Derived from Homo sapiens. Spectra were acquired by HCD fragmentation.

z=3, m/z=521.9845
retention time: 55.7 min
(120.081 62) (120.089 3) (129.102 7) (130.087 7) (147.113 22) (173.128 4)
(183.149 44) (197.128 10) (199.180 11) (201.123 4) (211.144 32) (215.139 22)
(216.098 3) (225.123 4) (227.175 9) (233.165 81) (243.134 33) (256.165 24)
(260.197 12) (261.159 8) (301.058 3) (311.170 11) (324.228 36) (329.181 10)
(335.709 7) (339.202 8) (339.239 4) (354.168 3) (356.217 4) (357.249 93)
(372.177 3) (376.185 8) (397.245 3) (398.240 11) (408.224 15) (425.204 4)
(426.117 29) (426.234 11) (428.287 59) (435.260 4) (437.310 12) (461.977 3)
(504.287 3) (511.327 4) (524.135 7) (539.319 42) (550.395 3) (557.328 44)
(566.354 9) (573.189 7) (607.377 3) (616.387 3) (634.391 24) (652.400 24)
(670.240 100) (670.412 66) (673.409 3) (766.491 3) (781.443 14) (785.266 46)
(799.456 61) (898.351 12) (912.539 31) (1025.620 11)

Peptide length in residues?
Residue count: 14.

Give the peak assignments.
y1 +K at 147.113, y2 +L at 260.197, y3 +P at 357.249, y4 +A at 428.287, y5 +E at 557.328, y6 +L at 670.412, y6^2 at 335.709, y7 +E at 799.456, y8 +L at 912.539, y9 +L at 1025.620, b2 +LS at 201.123, b3 +Q at 329.181, b4 +P at 426.234, b5 +I at 539.319, b6 +L at 652.400, y1-H2O at 129.102, y1-NH3 at 130.087, y3-H2O at 339.239, y7-H2O at 781.443, y12-H2O^2 at 673.409, b3-H2O at 311.170, b4-H2O at 408.224, b6-H2O at 634.391, a2 at 173.128, a4 at 398.240, int PI-CO at 183.149, int IL-CO at 199.180, int PI at 211.144, int LE-CO at 215.139, int SQ at 216.098, int LE-H2O at 225.123, int IL at 227.175, int LE at 243.134, int PIL at 324.228, int QPI at 339.202, int ELE-H2O at 354.168, int LLE at 356.217, int ELE at 372.177, int PILL at 437.310, int PILLE at 566.354

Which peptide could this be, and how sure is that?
{"LSQPILLELEAPLK": 0.99}

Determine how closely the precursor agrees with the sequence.
The m/z should be 521.9834 in theory, so the error is +2.1 ppm.

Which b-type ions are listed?
b2, b3, b4, b5 and b6.

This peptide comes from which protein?
Serine/threonine-protein phosphatase PP1-alpha catalytic subunit (PPP1CA, P62136), residues 47 to 60; it is shared, with other genes numbering 2.

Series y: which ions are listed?
y1, y2, y3, y4, y5, y6, y7, y8 and y9.